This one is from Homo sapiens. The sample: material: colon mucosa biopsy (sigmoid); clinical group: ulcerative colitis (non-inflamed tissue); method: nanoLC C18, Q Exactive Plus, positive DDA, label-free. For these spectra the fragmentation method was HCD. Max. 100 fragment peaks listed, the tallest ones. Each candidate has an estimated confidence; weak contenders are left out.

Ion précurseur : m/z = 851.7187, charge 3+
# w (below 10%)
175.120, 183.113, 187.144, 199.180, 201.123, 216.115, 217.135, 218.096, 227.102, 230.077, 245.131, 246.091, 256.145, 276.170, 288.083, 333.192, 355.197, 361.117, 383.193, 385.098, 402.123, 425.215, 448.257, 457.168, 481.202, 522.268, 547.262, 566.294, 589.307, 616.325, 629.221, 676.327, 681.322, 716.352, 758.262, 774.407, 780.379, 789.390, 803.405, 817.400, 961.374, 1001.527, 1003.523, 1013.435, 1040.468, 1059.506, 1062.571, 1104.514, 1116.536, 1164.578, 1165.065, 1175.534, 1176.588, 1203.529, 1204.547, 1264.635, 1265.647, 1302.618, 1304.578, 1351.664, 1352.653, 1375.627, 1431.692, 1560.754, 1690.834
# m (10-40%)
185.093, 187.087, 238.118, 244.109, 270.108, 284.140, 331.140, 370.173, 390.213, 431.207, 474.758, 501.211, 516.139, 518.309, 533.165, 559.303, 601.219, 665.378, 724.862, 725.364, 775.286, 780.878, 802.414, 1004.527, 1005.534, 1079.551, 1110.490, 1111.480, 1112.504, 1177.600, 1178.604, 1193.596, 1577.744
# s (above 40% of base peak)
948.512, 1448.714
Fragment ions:
333.192  y2
390.213  y3
518.309  y4
665.378  y5
948.512  y7
474.758  y7 2+
1079.551  y8
1193.596  y9
1264.635  y10
1351.664  y11
676.327  y11 2+
1448.714  y12
724.862  y12 2+
1577.744  y13
789.390  y13 2+
1690.834  y14
331.140  b3
1431.692  y12-NH3
716.352  y12-NH3 2+
780.379  y13-H2O 2+
780.878  y13-NH3 2+
288.083  int. N[Deamidated]GD
361.117  int. DNM
370.173  int. PSAN
402.123  int. N[Deamidated]GDN
431.207  int. PWF
501.211  int. PSANM
559.303  int. PWFK
616.325  int. PWFKG
725.364  y12 2+ isotope
1265.647  y10 isotope
Candidates, best first:
* SGWN[Deamidated]GDNMLEPSANMPWFKGWK - 75%
* SGWNGDN[Deamidated]MLEPSANMPWFKGWK - 15%
* SGWNGDNMLEPSANMPWFKGWK picked at isotope +1 - 5%